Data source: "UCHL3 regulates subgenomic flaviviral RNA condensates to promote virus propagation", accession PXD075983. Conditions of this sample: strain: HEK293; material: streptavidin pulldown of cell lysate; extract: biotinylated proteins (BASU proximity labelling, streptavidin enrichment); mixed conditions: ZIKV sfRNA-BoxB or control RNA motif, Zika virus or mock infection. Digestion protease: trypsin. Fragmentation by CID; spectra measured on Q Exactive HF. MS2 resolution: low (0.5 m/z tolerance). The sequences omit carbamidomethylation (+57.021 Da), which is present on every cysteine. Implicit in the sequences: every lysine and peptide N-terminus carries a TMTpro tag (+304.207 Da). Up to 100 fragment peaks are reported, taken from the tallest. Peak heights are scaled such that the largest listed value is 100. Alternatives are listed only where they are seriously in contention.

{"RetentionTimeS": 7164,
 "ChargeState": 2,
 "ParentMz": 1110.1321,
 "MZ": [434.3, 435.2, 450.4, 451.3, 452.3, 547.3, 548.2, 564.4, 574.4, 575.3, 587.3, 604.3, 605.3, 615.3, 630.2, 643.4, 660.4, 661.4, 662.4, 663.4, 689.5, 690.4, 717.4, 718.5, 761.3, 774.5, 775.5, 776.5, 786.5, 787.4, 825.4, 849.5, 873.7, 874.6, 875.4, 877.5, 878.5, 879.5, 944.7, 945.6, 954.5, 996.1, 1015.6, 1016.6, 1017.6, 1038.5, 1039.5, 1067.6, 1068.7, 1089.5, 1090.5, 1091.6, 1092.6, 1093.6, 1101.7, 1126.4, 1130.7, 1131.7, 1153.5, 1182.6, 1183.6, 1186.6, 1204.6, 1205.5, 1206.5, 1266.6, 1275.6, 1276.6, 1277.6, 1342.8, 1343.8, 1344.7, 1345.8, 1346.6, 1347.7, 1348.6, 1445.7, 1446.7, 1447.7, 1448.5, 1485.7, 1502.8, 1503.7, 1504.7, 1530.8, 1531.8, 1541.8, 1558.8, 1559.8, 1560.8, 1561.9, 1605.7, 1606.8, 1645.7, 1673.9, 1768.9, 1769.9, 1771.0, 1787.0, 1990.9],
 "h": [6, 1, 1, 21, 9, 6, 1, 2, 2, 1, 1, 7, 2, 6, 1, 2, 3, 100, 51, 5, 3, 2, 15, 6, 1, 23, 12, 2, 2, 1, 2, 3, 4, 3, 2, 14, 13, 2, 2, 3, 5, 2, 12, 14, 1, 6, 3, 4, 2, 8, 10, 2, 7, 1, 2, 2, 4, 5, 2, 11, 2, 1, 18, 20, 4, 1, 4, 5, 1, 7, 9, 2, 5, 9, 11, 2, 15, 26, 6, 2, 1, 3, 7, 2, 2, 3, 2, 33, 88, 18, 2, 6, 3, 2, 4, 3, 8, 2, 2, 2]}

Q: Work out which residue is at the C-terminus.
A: K = lysine.

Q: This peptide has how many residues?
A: Its length is 15 residues.

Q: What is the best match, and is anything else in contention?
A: ELGICPDDAAVIPIK (99%)

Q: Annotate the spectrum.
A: 451.3: y1+ | 452.3: y1+ 13C | 564.4: y2+ | 604.3: b3+ | 605.3: b3+ 13C | 661.4: y3+ | 662.4: y3+ 13C | 689.5: a4+ | 717.4: b4+ | 718.5: b4+ 13C | 774.5: y4+ | 775.5: y4+ 13C | 849.5: a5+ | 873.7: y5+ | 874.6: y5+ 13C | 877.5: b5+ | 944.7: y6+ | 1015.6: y7+ | 1089.5: b7+ | 1130.7: y8+ | 1204.6: b8+ | 1275.6: b9+ | 1342.8: y10+ | 1346.6: b10+ | 1445.7: b11+ | 1502.8: y11+ | 1558.8: b12+ | 1768.9: b14+

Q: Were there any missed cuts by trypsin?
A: No site was missed.